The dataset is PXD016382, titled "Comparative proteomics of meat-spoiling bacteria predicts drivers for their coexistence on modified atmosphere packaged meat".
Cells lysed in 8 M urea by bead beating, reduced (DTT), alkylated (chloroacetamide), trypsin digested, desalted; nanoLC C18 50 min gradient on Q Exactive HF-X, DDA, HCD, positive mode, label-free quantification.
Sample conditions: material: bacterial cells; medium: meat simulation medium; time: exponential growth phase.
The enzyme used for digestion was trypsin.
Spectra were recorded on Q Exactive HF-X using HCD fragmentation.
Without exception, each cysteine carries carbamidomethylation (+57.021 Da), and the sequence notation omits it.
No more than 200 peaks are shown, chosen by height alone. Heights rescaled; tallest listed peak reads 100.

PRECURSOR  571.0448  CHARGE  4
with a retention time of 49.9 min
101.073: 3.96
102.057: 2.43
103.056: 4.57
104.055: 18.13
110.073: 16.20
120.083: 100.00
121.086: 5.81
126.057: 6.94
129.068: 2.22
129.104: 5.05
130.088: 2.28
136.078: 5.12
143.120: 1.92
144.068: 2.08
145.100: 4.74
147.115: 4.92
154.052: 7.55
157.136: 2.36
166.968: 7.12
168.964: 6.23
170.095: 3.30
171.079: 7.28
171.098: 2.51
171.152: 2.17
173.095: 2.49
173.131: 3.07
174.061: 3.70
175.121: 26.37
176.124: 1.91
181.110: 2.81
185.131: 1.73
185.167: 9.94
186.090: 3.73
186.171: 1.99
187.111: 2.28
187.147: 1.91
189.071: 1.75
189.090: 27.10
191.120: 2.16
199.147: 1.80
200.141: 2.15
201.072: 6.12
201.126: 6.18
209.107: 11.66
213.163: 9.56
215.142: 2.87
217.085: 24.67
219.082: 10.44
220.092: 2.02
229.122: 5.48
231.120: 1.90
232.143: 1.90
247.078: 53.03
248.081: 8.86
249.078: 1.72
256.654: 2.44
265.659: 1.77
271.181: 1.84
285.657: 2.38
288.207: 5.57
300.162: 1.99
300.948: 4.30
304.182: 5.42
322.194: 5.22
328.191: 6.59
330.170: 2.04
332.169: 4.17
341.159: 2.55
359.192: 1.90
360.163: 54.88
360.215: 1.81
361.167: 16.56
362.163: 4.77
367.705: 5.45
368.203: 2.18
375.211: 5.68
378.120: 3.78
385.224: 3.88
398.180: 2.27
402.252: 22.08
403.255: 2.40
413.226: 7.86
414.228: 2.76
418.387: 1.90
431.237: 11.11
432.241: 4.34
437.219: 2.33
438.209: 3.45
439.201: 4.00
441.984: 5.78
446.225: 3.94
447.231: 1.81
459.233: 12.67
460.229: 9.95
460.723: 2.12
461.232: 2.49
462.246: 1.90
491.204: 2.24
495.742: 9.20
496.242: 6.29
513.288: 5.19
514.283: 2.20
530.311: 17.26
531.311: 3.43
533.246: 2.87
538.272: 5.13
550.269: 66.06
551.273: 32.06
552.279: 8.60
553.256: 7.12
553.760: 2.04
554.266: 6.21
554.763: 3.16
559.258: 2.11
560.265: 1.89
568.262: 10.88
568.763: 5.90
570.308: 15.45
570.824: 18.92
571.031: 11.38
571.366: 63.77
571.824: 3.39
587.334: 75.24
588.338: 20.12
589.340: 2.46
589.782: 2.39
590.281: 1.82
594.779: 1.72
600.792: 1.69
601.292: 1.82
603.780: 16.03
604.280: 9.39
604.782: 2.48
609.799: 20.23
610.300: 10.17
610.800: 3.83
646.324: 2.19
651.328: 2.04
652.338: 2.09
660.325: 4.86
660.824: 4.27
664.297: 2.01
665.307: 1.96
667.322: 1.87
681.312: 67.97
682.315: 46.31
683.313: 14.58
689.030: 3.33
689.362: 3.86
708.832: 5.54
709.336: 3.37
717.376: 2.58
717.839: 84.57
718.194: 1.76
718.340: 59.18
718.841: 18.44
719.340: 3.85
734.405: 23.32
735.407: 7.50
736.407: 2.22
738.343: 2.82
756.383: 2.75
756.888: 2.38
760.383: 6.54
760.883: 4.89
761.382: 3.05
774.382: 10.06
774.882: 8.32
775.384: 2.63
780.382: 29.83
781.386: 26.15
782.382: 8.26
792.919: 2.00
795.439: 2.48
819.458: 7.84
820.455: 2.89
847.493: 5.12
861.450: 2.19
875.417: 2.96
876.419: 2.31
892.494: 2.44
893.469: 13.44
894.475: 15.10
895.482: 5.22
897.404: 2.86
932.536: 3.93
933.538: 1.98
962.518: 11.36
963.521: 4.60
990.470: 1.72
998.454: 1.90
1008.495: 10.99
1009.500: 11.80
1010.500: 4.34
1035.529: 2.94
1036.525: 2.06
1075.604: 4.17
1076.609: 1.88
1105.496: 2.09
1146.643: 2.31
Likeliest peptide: SELTEHAETHAIDIFGQNLR [near certain, 99%]
Modifications: none | Matched intensity: 43% | Bonds covered: 16 of 19 | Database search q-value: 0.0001 | From protein: RNA helicase transcriptional accessory protein (tex, A0A1D2LP95) | Residues: 288-307 | Organism: Brochothrix thermosphacta
Fragment matches:
* 120.08 = imm F
* 717.84 = b13++
* 587.33 = y5
* 718.34 = b13++ 13C
* 189.09 = a2
* 175.12 = y1
* 217.09 = b2
* 734.41 = y6
* 402.25 = y3
* 588.34 = y5 13C
* 718.84 = b13++ 13C2
* 530.31 = y4
* 110.07 = imm H
* 603.78 = b11++
* 209.11 = internal HA
* 962.52 = y8
* 568.26 = b10++
* 774.38 = b14++
* 604.28 = b11++ 13C
* 774.88 = b14++ 13C
* 735.41 = y6 13C
* 201.13 = internal ID-CO
* 568.76 = b10++ 13C
* 121.09 = imm F 13C
* 288.21 = y2
* 708.83 = b13-H2O++
* 229.12 = internal ID
* 367.71 = y6++
* 322.19 = internal HAI
* 513.29 = y4-NH3
* 847.49 = y7
* 660.33 = b12++
* 963.52 = y8 13C
* 660.82 = b12++ 13C
* 1075.60 = y9
* 439.20 = internal TEHA
* 101.07 = imm Q
* 385.22 = y3-NH3
* 689.36 = y18+++ 13C
* 719.34 = b13++ 13C3
* 186.09 = internal GQ
* 531.31 = y4 13C
* 709.34 = b13-H2O++ 13C
* 689.03 = y18+++
* 215.14 = internal LT
* 897.40 = b8
* 181.11 = internal HA-CO
* 775.38 = b14++ 13C2
* 717.38 = y6-NH3
* 604.78 = b11++ 13C2
* 589.34 = y5 13C2
* 102.06 = imm E
* 403.26 = y3 13C
* 285.66 = y5-NH3++
* 157.14 = internal AI-CO
* 437.22 = internal HAID
* 1146.64 = y10
* 736.41 = y6 13C2
* 861.45 = y15++
* 368.20 = y6++ 13C
* 559.26 = b10-H2O++
* 330.17 = b3
* 651.33 = y17+++
* 792.92 = y14++
* 300.16 = internal AID
* 187.15 = internal LT-CO
* 176.12 = y1 13C
* 998.45 = b9
* 359.19 = y6-NH3++
* 1076.61 = y9 13C
* 271.18 = y2-NH3
* 265.66 = y4++
* 185.13 = internal AI
* 594.78 = b11-H2O++
Probably co-isolated: MDLVMPYDR, 2+, precursor 570.27. Ions: b2 247.08, b3 360.16, b4 459.23, y4 550.27, y5 681.31, y6 780.38, y7 893.47, y8 1008.50